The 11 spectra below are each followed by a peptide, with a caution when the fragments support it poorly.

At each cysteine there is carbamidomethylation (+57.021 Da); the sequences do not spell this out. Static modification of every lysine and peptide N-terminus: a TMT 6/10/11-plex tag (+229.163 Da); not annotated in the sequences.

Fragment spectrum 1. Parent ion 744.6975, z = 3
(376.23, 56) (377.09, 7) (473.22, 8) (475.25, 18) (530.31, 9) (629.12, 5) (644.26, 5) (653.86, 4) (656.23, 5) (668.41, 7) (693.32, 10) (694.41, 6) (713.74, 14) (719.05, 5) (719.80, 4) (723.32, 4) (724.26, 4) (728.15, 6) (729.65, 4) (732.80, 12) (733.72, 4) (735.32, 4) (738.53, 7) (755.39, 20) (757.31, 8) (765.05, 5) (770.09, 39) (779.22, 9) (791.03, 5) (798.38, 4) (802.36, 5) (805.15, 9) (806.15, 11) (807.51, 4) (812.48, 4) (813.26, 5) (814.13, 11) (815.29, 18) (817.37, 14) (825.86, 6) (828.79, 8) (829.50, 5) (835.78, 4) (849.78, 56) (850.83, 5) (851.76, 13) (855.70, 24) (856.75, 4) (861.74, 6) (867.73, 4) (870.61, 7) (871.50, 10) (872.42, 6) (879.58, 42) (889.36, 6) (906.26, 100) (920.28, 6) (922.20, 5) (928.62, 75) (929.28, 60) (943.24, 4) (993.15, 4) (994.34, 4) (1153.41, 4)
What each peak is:
| m/z | ion |
|---|---|
| 376.23 | y1 +K |
| 475.25 | y2 +V |
| 1153.41 | b8 |
| 713.74 | b10^2 +CL |
| 757.31 | b11^2 +S |
| 815.29 | b12^2 +D |
| 879.58 | b13^2 +E |
| 928.62 | b14^2 +V |
| 806.15 | y5 or b12-18^2 |
| 377.09 | y1 M+1 |
Likeliest peptide: TLESMMACCLSDEVK, highly likely
PTMs: only the fixed ones | Chemical formula: C86[13C]8H160N20[15N]2O31S4 | Explained intensity: 30% | Taxon: Mus musculus | Order not fixed by the main ion series: T1-C8, C9-L10

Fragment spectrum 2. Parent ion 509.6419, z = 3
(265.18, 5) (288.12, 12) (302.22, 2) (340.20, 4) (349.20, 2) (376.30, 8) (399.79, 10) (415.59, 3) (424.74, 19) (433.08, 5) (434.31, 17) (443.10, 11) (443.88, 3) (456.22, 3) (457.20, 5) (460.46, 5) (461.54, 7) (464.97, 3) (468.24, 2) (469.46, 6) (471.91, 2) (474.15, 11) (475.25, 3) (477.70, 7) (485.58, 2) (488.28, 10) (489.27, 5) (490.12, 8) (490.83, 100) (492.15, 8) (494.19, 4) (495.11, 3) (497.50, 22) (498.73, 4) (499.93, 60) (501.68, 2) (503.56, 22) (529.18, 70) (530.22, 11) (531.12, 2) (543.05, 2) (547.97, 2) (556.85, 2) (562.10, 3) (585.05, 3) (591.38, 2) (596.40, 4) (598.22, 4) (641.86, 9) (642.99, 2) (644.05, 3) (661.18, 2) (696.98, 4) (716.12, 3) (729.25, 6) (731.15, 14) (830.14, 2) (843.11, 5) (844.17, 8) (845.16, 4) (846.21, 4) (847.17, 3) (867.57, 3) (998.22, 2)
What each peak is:
| m/z | ion |
|---|---|
| 529.18 | y5 |
| 729.25 | y7 +SL |
| 415.59 | y8^2 +T |
| 598.22 | b4 |
| 399.79 | b6^2 +VT |
| 443.10 | b7^2 +S |
| 499.93 | b8^2 +L |
| 434.31 | b7-18^2 |
| 490.83 | b8-18^2 |
| 503.56 | precursor-18^3 |
| 530.22 | y5 M+1 |
Likeliest peptide: APVTVTSLPASVR, highly likely
PTMs: only the fixed ones | Chemical formula: C65[13C]4H120N17[15N]O20 | Explained intensity: 54% | Taxon: Mus musculus | Order not fixed by the main ion series: A1-T4, P9-R13

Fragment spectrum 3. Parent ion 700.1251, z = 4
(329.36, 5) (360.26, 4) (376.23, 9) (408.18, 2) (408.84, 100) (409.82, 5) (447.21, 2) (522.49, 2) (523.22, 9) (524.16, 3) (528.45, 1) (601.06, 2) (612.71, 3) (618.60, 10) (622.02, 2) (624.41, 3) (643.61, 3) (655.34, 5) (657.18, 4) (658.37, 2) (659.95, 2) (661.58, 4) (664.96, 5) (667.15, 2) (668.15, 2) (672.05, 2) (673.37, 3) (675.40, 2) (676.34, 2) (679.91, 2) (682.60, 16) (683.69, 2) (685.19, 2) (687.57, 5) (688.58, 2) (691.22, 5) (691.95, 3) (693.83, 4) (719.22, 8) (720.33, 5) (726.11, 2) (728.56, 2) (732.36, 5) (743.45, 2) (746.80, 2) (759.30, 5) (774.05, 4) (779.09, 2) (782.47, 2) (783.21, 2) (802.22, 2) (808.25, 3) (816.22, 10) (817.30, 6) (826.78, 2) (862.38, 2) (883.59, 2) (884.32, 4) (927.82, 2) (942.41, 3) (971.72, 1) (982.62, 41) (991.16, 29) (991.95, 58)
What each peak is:
| m/z | ion |
|---|---|
| 376.23 | y1 +K |
| 523.22 | y2 +F |
| 719.22 | y4 +PV |
| 816.22 | y5 +P |
| 408.84 | y5^2 |
| 991.95 | b15^2 |
| 942.41 | b15-98^2 |
| 982.62 | b15-18^2 |
| 991.16 | b16-98^2 |
| 524.16 | y2 M+1 |
| 817.30 | y5 M+1 |
Likeliest peptide: VSLERLDLDLTS(+79.97)DSQPPVFK, about even; or VSLERLDLDLTSDS(+79.97)QPPVFK, less likely; or VSLERLDLDLT(+79.97)SDSQPPVFK, less likely; or VS(+79.97)LERLDLDLTSDSQPPVFK, less likely
Positional isomers that this scan does not fully resolve.
Taxon: Mus musculus

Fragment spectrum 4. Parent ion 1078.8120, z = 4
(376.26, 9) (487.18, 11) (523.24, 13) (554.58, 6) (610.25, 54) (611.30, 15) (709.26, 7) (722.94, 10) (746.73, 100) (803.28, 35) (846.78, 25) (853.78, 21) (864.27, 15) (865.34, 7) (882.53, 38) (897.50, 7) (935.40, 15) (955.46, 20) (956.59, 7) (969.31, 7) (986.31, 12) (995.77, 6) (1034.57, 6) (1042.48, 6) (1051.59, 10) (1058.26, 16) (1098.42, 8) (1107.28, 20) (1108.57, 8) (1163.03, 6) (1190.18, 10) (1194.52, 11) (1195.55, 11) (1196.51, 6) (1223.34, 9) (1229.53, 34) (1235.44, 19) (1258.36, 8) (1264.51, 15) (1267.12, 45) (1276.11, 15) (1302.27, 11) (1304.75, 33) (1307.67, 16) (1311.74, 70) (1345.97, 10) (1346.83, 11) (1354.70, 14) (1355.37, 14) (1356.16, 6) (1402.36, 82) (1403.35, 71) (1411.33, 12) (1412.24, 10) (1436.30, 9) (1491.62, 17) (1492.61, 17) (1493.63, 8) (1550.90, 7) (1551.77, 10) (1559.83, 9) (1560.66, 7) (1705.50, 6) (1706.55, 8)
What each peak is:
| m/z | ion |
|---|---|
| 376.26 | y1 +K |
| 523.24 | y2 +F |
| 610.25 | y3 +S |
| 709.26 | y4 +V |
| 897.50 | y6 +ST |
| 554.58 | y8^2 +PL |
| 1194.52 | y9 +S |
| 1307.67 | y10 +L |
| 1491.62 | y12 +PS |
| 746.73 | y12^2 |
| 803.28 | y13^2 +L |
| 1163.03 | y20^2 |
| 487.18 | b2 +EQ |
| 955.46 | b7 |
| 1042.48 | b8 +S |
| 1705.50 | b14 |
| 1051.59 | b18^2 |
| 1276.11 | b22^2 |
| 1354.70 | b24^2 +AS |
| 1411.33 | b25^2 +L |
| 1559.83 | b28^2 +PSL |
| 1302.27 | b23-18^2 |
| 1402.36 | b25-18^2 |
| 1550.90 | b28-18^2 |
| 611.30 | y3 M+1 |
| 956.59 | b7 M+1 |
| 1195.55 | y9 M+1 |
| 1492.61 | y12 M+1 |
Likeliest peptide: EQPGNTVSSGQEDFPSVLFETAASLPSLSPLSTVSFK, highly likely
PTMs: only the fixed ones | Chemical formula: C187[13C]8H305N43[15N]2O64 | Explained intensity: 46% | Taxon: Mus musculus | Order not fixed by the main ion series: E1-Q2, P3-V7, S9-F14, P15-V17, F19-A22, A23-S24, P26-S27, P30-L31, S32-T33

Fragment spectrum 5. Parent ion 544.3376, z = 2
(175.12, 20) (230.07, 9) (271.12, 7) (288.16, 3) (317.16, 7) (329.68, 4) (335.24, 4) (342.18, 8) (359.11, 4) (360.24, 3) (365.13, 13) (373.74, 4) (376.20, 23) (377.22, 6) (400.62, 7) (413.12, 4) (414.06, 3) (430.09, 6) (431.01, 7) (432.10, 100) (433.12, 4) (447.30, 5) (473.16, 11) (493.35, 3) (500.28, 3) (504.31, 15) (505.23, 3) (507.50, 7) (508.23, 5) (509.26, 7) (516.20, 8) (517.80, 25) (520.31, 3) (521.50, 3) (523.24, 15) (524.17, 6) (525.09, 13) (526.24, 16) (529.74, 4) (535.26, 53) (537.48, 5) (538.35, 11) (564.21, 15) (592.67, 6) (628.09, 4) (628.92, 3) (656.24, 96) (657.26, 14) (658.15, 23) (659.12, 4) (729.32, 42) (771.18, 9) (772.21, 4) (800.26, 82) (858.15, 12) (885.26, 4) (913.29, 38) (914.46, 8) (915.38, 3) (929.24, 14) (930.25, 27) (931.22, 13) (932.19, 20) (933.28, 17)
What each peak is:
| m/z | ion |
|---|---|
| 175.12 | y1 +R |
| 288.16 | y2 +I |
| 359.11 | y3 +A |
| 430.09 | y4 +A |
| 656.24 | y6 +LL |
| 771.18 | y7 +D |
| 317.16 | b1 +S |
| 432.10 | b2 +D |
| 658.15 | b4 +LL |
| 729.32 | b5 +A |
| 800.26 | b6 +A |
| 913.29 | b7 +I |
| 413.12 | y4-17 |
| 526.24 | y5-17 |
| 535.26 | precursor-18^2 |
| 433.12 | b2 M+1 |
| 657.26 | y6 M+1 |
| 659.12 | b4 M+1 |
| 772.21 | y7 M+1 |
| 914.46 | b7 M+1 |
Likeliest peptide: SDLLAAIR, almost certain
PTMs: only the fixed ones | Chemical formula: C45[13C]4H87N12[15N]O14 | Explained intensity: 58% | Taxon: Mus musculus | Order not fixed by the main ion series: none

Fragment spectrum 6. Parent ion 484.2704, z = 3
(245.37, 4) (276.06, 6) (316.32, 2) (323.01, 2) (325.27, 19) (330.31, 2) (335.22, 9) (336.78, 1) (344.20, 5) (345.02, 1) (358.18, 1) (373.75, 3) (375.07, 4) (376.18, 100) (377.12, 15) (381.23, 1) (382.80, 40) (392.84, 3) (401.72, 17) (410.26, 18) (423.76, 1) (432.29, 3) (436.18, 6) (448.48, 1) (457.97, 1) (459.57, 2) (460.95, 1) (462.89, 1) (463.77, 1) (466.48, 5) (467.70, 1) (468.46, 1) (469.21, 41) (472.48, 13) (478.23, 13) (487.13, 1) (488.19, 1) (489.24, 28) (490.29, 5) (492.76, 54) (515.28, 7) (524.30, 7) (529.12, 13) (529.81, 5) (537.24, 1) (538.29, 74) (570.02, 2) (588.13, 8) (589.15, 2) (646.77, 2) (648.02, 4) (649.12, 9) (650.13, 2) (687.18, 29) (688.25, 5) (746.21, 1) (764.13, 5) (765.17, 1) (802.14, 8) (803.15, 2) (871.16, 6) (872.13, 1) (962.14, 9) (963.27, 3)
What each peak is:
| m/z | ion |
|---|---|
| 376.18 | y1 +K |
| 489.24 | y2 +L |
| 649.12 | y3 +C |
| 325.27 | y3^2 |
| 764.13 | y4 +D |
| 382.80 | y4^2 |
| 432.29 | y5^2 +V |
| 588.13 | b3 +QET |
| 687.18 | b4 +V |
| 344.20 | b4^2 |
| 802.14 | b5 +D |
| 401.72 | b5^2 |
| 962.14 | b6 +C |
| 538.29 | b7^2 +L |
| 469.21 | b2-18 |
| 335.22 | b4-18^2 |
| 472.48 | b6-18^2 |
| 529.12 | b7-18^2 |
| 478.23 | precursor-18^3 |
| 377.12 | y1 M+1 |
| 490.29 | y2 M+1 |
| 589.15 | b3 M+1 |
| 650.13 | y3 M+1 |
| 688.25 | b4 M+1 |
| 765.17 | y4 M+1 |
| 803.15 | b5 M+1 |
| 963.27 | b6 M+1 |
Likeliest peptide: QETVDCLK, almost certain
PTMs: only the fixed ones | Chemical formula: C56[13C]8H109N13[15N]2O20S | Explained intensity: 75% | Order not fixed by the main ion series: Q1-T3

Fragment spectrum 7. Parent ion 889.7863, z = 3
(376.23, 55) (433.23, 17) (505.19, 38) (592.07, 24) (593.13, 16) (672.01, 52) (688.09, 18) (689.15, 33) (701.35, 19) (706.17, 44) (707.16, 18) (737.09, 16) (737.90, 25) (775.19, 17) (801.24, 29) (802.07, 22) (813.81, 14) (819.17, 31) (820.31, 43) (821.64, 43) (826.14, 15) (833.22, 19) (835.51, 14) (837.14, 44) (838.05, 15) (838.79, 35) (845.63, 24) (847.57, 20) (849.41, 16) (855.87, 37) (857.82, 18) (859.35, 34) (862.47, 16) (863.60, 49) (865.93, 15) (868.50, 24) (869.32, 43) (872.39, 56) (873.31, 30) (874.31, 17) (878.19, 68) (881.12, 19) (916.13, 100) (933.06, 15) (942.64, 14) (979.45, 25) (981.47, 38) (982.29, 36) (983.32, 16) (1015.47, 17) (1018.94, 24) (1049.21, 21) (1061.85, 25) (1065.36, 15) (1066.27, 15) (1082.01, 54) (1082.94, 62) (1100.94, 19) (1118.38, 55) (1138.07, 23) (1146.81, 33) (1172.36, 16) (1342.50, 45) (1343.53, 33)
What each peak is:
| m/z | ion |
|---|---|
| 376.23 | y1 +K |
| 505.19 | y2 +E |
| 592.07 | y3 +S |
| 706.17 | y4 +N |
| 837.14 | y5 +M |
| 1065.36 | y7 +DI |
| 775.19 | b5 |
| 1172.36 | b8 +YYA |
| 1342.50 | b10 +GI |
| 672.01 | b10^2 |
| 737.09 | b11^2 +M |
| 859.35 | b13^2 +ED |
| 916.13 | b14^2 +I |
| 981.47 | b15^2 +M |
| 1082.01 | b17^2 +NS |
| 1146.81 | b18^2 +E |
| 688.09 | b4 or y4-18 |
| 707.16 | y4 M+1 |
| 838.05 | y5 M+1 |
| 1343.53 | b10 M+1 |
Likeliest peptide: ITPFSYYAGIMEDIMNSEK, almost certain
PTMs: only the fixed ones | Chemical formula: C115[13C]8H189N23[15N]2O36S2 | Explained intensity: 37% | Taxon: Mus musculus | Order not fixed by the main ion series: I1-S5, Y6-A8, G9-I10

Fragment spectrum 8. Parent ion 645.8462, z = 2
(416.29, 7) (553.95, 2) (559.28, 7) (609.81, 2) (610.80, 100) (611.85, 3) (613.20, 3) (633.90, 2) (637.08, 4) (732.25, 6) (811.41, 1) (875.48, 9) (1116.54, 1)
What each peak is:
| m/z | ion |
|---|---|
| 732.25 | y6 |
| 559.28 | b3 +TLD |
| 875.48 | b6 +NSD |
| 1116.54 | b8 +LQ |
| 637.08 | precursor-18^2 |
Likeliest peptide: TLDNSDLQR, highly likely
PTMs: only the fixed ones | Chemical formula: C50[13C]4H92N15[15N]O20 | Explained intensity: 18% | Taxon: Mus musculus | Order not fixed by the main ion series: T1-D3, N4-D6, L7-Q8

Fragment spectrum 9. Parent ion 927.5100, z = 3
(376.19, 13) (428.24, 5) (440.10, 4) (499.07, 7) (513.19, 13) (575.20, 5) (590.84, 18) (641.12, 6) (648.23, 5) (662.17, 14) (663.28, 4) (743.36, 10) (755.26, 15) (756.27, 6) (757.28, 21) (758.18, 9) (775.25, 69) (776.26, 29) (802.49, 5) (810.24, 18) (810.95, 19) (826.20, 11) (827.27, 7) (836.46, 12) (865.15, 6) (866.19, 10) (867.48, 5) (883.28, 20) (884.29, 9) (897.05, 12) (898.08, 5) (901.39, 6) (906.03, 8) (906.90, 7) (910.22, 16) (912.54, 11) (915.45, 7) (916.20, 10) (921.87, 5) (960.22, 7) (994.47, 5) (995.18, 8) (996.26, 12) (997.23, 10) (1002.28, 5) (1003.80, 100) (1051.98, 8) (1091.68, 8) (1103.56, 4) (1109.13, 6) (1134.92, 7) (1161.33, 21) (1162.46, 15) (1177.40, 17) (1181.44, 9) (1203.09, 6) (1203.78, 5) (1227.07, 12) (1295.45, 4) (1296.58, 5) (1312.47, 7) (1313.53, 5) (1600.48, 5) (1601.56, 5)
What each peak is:
| m/z | ion |
|---|---|
| 376.19 | y1 +K |
| 513.19 | y2 +H |
| 641.12 | y3 +Q |
| 755.26 | y4 +N |
| 883.28 | y5 +Q |
| 996.26 | y6 +I |
| 590.84 | y8^2 +AL |
| 1295.45 | y9 +D |
| 648.23 | y9^2 |
| 810.95 | y12^2 +PNL |
| 1003.80 | y15^2 +PCE |
| 1103.56 | y17^2 +SI |
| 1177.40 | y18^2 +F |
| 1227.07 | y19^2 +V |
| 428.24 | b2 +VV |
| 575.20 | b3 +F |
| 662.17 | b4 +S |
| 775.25 | b5 +I |
| 1161.33 | b8 +PCE |
| 743.36 | b11^2 +PNL |
| 1600.48 | b12 +D |
| 836.46 | b13^2 +A |
| 1203.09 | b19^2 |
| 994.47 | y15-18^2 |
| 757.28 | b5-18 |
| 663.28 | b4 M+1 |
| 756.27 | y4 M+1 |
| 758.18 | b5-18 M+1 |
| 776.26 | b5 M+1 |
| 884.29 | y5 M+1 |
| 997.23 | y6 M+1 |
| 1162.46 | b8 M+1 |
| 1601.56 | b12 M+1 |
Likeliest peptide: VVFSIPCEPNLDALIQNQHK, almost certain
PTMs: only the fixed ones | Chemical formula: C119[13C]8H204N30[15N]2O35S | Explained intensity: 68% | Taxon: Mus musculus | Order not fixed by the main ion series: P6-E8, P9-L11

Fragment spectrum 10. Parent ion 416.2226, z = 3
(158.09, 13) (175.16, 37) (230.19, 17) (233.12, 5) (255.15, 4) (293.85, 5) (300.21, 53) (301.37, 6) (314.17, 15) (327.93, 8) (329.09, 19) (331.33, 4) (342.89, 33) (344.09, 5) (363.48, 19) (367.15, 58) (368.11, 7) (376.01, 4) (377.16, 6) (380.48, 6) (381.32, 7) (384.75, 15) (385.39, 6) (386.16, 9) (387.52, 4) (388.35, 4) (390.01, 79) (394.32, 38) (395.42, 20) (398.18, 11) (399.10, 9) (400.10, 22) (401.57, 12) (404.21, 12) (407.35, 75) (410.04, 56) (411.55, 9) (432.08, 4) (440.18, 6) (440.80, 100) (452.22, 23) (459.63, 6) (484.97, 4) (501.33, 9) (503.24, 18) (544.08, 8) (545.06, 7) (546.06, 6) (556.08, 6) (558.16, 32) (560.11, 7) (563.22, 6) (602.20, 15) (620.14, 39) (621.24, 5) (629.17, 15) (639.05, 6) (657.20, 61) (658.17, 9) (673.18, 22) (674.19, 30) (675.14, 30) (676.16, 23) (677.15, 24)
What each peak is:
| m/z | ion |
|---|---|
| 175.16 | y1 +R |
| 329.09 | y3 +GP |
| 400.10 | y4 +A |
| 563.22 | y5 +Y |
| 620.14 | y6 +G |
| 440.80 | y8^2 +PY |
| 367.15 | b1 +H |
| 314.17 | b3^2 +PY |
| 342.89 | b4^2 +G |
| 459.63 | b6^2 +YA |
| 410.04 | precursor-18^3 |
| 368.11 | b1 M+1 |
| 621.24 | y6 M+1 |
Likeliest peptide: HPYGYAGPR, almost certain
PTMs: only the fixed ones | Chemical formula: C55[13C]4H84N15[15N]O14 | Explained intensity: 33% | Taxon: Mus musculus | Order not fixed by the main ion series: P2-Y3, G7-P8

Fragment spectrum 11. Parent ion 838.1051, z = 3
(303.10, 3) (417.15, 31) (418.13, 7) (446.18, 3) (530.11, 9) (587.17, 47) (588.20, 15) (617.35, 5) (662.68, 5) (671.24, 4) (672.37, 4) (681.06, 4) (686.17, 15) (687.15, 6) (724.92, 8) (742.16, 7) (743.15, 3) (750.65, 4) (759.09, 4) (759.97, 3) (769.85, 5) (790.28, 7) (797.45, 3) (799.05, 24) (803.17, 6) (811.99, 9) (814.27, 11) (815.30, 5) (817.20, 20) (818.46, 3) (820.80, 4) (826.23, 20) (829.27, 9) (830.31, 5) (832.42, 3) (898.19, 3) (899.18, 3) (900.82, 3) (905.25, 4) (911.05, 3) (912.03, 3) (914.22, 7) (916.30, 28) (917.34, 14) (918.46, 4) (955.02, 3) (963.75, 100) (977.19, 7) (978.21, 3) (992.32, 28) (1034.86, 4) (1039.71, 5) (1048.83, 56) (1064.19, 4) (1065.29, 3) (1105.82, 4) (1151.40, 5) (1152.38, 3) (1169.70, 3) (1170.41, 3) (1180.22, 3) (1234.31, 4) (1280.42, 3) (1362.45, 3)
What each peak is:
| m/z | ion |
|---|---|
| 303.10 | y2 +QR |
| 417.15 | y3 +N |
| 530.11 | y4 +I |
| 587.17 | y5 +G |
| 686.17 | y6 +V |
| 814.27 | y7 +Q |
| 1151.40 | y10 +SSY |
| 799.05 | y14^2 |
| 671.24 | b5 |
| 829.27 | b7 +AS |
| 916.30 | b8 +S |
| 963.75 | b17^2 |
| 992.32 | b18^2 +G |
| 1048.83 | b19^2 +I |
| 418.13 | y3 M+1 |
| 588.20 | y5 M+1 |
| 687.15 | y6 M+1 |
| 815.30 | y7 M+1 |
| 830.31 | b7 M+1 |
| 917.34 | b8 M+1 |
| 1152.38 | y10 M+1 |
Likeliest peptide: LLGSAASSPGYQSSYQVGINQR, almost certain
PTMs: only the fixed ones | Chemical formula: C106[13C]4H175N30[15N]O36 | Explained intensity: 67% | Taxon: Mus musculus | Order not fixed by the main ion series: L1-A5, A6-S7, P9-Q12, S13-Y15, Q21-R22

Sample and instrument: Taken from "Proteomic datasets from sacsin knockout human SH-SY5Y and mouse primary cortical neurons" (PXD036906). Sample species: Mus musculus. The enzyme used for digestion was trypsin. How were the ions fragmented? By CID. Fragment masses are of low resolution, good to about 0.5 m/z.